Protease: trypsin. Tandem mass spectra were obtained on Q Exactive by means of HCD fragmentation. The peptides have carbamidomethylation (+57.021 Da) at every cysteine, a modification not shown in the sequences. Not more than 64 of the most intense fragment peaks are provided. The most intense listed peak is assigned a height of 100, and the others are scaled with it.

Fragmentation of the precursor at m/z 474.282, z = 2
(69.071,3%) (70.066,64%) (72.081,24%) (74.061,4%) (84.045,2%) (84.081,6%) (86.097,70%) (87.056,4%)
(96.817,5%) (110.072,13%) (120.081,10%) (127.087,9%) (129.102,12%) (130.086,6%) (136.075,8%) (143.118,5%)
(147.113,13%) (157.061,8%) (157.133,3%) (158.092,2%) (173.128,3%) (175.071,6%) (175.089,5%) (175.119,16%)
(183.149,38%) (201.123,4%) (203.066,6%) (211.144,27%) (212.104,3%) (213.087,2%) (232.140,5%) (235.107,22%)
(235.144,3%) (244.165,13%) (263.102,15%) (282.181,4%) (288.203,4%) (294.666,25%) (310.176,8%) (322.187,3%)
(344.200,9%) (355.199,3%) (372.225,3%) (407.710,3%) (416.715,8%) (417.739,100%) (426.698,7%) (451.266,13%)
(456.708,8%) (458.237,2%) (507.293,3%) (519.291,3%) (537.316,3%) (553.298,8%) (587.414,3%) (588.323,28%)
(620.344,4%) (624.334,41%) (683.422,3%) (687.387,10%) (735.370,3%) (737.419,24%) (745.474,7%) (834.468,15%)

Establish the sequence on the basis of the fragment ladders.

From precursor m/z 474.282 and charge 2+, the neutral mass comes to 946.549 Da.

y series read C-terminus first; origin at water plus a proton (19.018):
y1 147.113: +128.095 = K
y2 310.176: +163.063 = Y
y 553.298: +243.122 = possibly D + K, or R + S
y 624.334: +71.036 = A
y 737.419: +113.085 = L/I
y 834.468: +97.049 = P
Beyond the last y ion, up to the whole peptide (MH+): 113.09 = L/I

What the steps support is LPLA{243.122}YK; they leave the rest open. L = Leu or Ile.

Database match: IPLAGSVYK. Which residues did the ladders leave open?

GSV accounts for the 243.122 gap (calc. 243.122).
Calculated mass 946.549 Da; observed 946.549 Da.

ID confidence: firm, 99%
Annotation: 147.113 y1, 310.176 y2, 553.298 y5, 624.334 y6, 737.419 y7, 834.468 y8, 417.739 y8^2, 211.144 b2, 129.102 y1-18, 130.086 y1-17, 183.149 a2, 282.181 int. PLA, 70.066 immonium P, 72.081 immonium V, 84.081 immonium K-17, 86.097 immonium L/I, 136.075 immonium Y